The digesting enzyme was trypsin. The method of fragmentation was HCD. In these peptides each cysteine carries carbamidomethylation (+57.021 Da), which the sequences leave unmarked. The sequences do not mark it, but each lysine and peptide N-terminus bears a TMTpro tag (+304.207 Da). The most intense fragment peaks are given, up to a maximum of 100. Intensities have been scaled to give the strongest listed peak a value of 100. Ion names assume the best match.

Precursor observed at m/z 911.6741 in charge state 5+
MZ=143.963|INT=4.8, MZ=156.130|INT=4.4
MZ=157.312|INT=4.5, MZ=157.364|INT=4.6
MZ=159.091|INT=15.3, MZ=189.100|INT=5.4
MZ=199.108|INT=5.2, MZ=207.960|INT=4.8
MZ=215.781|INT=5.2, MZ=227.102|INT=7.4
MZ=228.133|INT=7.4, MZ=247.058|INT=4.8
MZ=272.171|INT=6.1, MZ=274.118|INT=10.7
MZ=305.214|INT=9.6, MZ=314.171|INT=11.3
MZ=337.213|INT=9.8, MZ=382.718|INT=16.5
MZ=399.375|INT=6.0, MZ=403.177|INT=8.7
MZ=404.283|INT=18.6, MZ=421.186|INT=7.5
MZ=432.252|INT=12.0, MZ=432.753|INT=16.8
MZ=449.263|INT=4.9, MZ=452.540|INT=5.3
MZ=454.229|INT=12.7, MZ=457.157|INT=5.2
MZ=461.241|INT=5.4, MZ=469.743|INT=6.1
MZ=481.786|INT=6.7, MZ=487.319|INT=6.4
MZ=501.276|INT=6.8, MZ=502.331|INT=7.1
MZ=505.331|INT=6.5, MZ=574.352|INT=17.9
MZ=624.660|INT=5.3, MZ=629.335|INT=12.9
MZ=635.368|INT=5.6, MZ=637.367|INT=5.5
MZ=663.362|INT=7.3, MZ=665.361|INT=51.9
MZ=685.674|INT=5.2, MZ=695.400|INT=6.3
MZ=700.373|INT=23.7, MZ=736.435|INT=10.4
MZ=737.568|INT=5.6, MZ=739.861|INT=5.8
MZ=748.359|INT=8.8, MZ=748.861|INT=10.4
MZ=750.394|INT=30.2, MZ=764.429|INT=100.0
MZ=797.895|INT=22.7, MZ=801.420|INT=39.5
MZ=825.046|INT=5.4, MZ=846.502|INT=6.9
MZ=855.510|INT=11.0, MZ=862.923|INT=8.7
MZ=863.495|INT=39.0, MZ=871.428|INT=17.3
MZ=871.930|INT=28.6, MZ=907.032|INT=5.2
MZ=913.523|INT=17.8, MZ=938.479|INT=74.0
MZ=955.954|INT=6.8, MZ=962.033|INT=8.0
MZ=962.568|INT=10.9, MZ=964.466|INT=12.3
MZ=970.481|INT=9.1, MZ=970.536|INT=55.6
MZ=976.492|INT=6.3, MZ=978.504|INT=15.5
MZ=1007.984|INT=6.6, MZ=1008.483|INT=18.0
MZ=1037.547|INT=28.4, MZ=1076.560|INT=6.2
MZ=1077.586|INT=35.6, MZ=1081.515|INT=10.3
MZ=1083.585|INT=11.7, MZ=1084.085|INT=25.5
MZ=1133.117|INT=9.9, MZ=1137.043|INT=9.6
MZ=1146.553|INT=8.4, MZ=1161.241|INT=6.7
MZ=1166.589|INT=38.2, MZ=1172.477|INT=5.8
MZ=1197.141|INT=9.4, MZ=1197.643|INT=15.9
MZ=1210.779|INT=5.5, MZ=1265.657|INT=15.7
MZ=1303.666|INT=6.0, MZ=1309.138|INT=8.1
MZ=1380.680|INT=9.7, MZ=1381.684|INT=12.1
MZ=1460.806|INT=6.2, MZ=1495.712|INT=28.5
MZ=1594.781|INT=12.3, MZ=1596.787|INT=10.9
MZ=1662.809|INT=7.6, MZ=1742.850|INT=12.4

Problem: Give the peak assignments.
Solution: 272.17: y2 +PR | 501.28: y4 +TQ | 629.34: y5 +Q | 700.37: y6 +A | 801.42: y7 +T | 938.48: y8 +H | 469.74: y8^2+ | 1037.55: y9 +V | 1166.59: y10 +E | 1265.66: y11 +V | 1380.68: y12 +D | 1495.71: y13 +D | 748.36: y13^2+ | 1594.78: y14 +V | 797.90: y14^2+ | 871.43: y15^2+ +F | 964.47: y16^2+ +W | 1007.98: y17^2+ +S | 1081.52: y18^2+ +F | 404.28: b1 +V | 505.33: b2 +T | 665.36: b3 +C | 764.43: b4 +V | 863.50: b5 +V | 962.57: b6 +V | 1077.59: b7 +D | 855.51: b10^2+ +ISK | 970.54: b12^2+ +DD | 1083.59: b14^2+ +PE | 1133.12: b15^2+ +V | 1197.14: b16^2+ +Q | 862.92: y15-17^2+ | 955.95: y16-17^2+ | 1137.04: y19-17^2+ | 487.32: b2-18 | 846.50: b10-18^2+ | 637.37: a3 | 736.44: a4 | 199.11: int. PE-28 | 227.10: int. PE | 228.13: int. VQ | 274.12: int. SW | 314.17: int. VVD | 403.18: int. FSW-18 | 421.19: int. FSW | 454.23: int. PEVQ | 457.16: int. DDPE | 635.37: int. SKD | 663.36: int. KDD | 750.39: int. SKDD | 159.09: imm W | 305.21: tag ion | 748.86: y13^2+ 13C | 871.93: y15^2+ 13C | 1084.09: b14^2+ 13C | 1197.64: b16^2+ 13C | 1381.68: y12 13C

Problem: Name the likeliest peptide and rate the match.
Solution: VTCVVVDISKDDPEVQFSWFVDDVEVHTAQTQPR (very likely)

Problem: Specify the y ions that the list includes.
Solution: y2, y4, y5, y6, y7, y8, y9, y10, y11, y12, y13, y14, y15, y16, y17 and y18.

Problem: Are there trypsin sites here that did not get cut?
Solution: Total missed: 1 (after K10).

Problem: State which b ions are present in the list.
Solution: b1, b2, b3, b4, b5, b6, b7, b10, b12, b14, b15 and b16.